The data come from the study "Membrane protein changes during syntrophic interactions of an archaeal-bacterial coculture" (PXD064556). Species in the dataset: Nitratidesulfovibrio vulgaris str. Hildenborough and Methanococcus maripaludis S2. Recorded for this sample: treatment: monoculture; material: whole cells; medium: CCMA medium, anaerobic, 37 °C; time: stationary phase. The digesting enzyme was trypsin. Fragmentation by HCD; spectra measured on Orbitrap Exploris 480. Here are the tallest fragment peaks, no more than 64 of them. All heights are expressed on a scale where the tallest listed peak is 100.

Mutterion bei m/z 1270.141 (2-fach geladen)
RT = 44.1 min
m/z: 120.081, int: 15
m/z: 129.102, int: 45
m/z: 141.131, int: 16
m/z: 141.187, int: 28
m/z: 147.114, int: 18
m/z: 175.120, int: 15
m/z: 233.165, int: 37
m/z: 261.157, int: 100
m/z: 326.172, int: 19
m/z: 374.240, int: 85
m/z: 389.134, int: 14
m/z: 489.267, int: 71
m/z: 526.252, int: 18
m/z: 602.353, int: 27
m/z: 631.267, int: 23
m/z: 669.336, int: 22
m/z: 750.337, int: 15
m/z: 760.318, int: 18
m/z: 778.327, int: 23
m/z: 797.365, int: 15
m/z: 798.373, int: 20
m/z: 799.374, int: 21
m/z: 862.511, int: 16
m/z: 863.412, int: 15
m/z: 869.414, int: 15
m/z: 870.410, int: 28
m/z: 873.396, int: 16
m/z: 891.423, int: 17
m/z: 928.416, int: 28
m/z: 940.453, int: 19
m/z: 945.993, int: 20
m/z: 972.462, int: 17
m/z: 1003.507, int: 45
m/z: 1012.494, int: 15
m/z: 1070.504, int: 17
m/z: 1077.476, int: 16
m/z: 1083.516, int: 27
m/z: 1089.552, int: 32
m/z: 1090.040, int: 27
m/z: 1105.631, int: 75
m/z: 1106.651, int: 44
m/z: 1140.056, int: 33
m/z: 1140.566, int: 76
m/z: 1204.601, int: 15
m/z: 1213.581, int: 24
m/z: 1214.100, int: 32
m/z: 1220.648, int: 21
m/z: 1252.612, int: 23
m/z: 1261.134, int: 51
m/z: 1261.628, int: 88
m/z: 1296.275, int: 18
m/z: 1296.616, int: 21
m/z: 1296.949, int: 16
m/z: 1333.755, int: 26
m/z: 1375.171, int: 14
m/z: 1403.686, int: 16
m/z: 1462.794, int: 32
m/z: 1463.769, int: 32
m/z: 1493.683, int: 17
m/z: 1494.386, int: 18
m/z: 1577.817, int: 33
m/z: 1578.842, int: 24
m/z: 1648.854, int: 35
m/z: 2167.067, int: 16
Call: IFTGDDELADELDSRFLIDINK (0.99)
Chemical formula: C112H175N27O40
Backbone bonds with an ion: 17 of 21
Protein: Methyl-coenzyme M reductase subunit alpha (mcrA, Q6LWZ5)
Protein positions: 169-190
Neutral mass: 2538.267 Da
Order not fixed by the main ion series: T3-D5, S14-R15, F16-L17
Peak annotations: 147.114 y1; 374.240 y3; 489.267 y4; 602.353 y5; 862.511 y7; 1105.631 y9; 1220.648 y10; 1333.755 y11; 1462.794 y12; 1577.817 y13; 1648.854 y14; 945.993 y16++; 1003.507 y17++; 1213.581 y21++; 261.157 b2; 778.327 b7; 891.423 b8; 1077.476 b10; 1083.516 b19++; 1140.056 b20++; 129.102 y1-H2O; 1204.601 y21-H2O++; 631.267 b6-H2O; 760.318 b7-H2O; 873.396 b8-H2O; 233.165 a2; 863.412 a8; 1261.134 p-H2O++; 1261.628 p-NH3++; 120.081 imm F; 1140.566 b20++ iso1